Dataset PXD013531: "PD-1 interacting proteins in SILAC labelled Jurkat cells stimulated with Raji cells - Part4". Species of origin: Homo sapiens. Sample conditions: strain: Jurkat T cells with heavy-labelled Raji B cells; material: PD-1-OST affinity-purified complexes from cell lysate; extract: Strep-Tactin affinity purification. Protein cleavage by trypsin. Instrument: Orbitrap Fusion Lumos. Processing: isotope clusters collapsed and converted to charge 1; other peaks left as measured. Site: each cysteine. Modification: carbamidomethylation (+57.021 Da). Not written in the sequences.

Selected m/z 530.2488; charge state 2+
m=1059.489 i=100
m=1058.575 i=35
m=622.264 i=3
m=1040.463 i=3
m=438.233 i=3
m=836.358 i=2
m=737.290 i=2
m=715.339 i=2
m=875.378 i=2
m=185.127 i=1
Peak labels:
mz,ion
1059.489,prec
622.264,y4
438.233,b4
836.358,y6
737.290,y5
715.339,b6
875.378,b7
185.127,y1
Top hit: GR(+10)VDNYCR(+10)
Certainty: 90%
Elemental formula: C29[13C]12H66N8[15N]8O14S | Calculated monoisotopic mass: 1058.4831 Da | Precursor mass error: -0.0 ppm | Explained intensity: 75% | Backbone bonds with an ion: 5 of 7 | Measured neutral mass: 1058.483 Da